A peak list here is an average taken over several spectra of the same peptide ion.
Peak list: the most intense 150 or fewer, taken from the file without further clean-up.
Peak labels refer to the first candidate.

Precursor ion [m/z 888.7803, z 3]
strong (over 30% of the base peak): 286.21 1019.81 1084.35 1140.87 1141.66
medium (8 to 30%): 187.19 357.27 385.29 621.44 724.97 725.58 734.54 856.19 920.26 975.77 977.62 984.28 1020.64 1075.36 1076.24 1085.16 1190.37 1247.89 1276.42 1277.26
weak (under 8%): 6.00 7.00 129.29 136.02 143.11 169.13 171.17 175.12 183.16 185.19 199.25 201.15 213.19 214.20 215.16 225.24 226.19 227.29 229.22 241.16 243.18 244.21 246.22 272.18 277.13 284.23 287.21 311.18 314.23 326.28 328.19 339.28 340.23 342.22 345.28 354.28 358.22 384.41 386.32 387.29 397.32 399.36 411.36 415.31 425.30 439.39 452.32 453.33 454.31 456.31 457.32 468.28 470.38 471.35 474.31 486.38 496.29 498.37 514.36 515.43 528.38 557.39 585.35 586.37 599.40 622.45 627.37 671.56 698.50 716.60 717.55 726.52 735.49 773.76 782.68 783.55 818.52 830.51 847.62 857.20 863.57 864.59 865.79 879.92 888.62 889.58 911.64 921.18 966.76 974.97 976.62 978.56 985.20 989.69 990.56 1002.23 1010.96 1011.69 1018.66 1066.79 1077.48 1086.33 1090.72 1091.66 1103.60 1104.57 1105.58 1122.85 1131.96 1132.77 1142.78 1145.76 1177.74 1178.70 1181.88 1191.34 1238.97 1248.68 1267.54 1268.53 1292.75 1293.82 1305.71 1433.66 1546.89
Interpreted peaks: 143.11 -> a_2, 171.17 -> b_2, 175.12 -> y_1, 229.22 -> y_2-NH3, 246.22 -> y_2, 286.21 -> b_3, 345.28 -> y_3, 357.27 -> a_4, 385.29 -> b_4, 386.32 -> b_4 M+1, 470.38 -> a_5, 474.31 -> y_4, 498.37 -> b_5, 621.44 -> y_5, 622.45 -> y_5 M+1, 627.37 -> b_6, 724.97 -> y_12++, 734.54 -> y_6, 782.68 -> y_13++, 856.19 -> y_14++, 863.57 -> y_7, 864.59 -> y_7 M+1, 920.26 -> y_15++, 975.77 -> y_16-NH3++, 977.62 -> y_8, 978.56 -> y_8 M+1, 984.28 -> y_16++, 1019.81 -> y_17++, 1075.36 -> y_18-H2O++, 1084.35 -> y_18++, 1090.72 -> y_9, 1091.66 -> y_9 M+1, 1140.87 -> y_19++, 1177.74 -> y_10, 1178.70 -> y_10 M+1, 1190.37 -> y_20++, 1247.89 -> y_21++, 1276.42 -> y_22++, 1292.75 -> y_11, 1293.82 -> y_11 M+1
Peptide call: LGDVIEAQQFDRDSLNEIFEVAR, 0.99
PTMs: none
Matched intensity: 60%
Bond coverage: 22 of 22

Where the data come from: The sample under study is from Zea mays. MS/MS fragmentation: HCD. Fragment m/z values are accurate only to about 0.5.